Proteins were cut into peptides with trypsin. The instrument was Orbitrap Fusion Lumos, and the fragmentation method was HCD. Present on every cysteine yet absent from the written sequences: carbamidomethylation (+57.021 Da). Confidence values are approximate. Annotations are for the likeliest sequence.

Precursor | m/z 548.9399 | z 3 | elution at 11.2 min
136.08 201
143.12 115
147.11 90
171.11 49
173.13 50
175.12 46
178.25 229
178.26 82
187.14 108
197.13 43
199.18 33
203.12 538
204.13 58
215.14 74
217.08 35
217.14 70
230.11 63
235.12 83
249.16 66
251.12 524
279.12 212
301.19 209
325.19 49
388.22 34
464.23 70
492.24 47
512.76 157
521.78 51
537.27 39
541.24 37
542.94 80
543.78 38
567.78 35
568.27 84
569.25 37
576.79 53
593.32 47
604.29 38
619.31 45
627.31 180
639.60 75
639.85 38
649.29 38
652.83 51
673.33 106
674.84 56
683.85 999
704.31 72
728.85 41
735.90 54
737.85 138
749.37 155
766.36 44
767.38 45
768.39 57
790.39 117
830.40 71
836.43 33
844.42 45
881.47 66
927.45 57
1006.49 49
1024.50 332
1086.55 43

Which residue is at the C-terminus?
Lysine [K].

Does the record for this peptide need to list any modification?
The answer is no.

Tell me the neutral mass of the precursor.
1643.798 Da, where the mass equals 3 times (m/z − 1.00728).

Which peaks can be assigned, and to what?
- 147.11: y_1+
- 204.13: y_2+
- 301.19: y_3+
- 388.22: y_4+
- 604.29: y_6+
- 790.39: y_8+
- 927.45: y_9+
- 464.23: y_9++
- 1024.50: y_10+
- 512.76: y_10++
- 576.79: y_11++
- 627.31: y_12++
- 683.85: y_13++
- 749.37: y_14++
- 279.12: b_2+
- 1006.49: y_10-H2O+
- 567.78: y_11-H2O++
- 568.27: y_11-NH3++
- 674.84: y_13-H2O++
- 251.12: a_2+
- 542.94: precursor-H2O+++
- 187.14: internal-LT-CO
- 197.13: internal-LT-H2O
- 215.14: internal-LT
- 217.08: internal-SE
- 230.11: internal-TQ
- 235.12: internal-PH

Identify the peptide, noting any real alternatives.
FMLTQPHSVSESPGK, 99%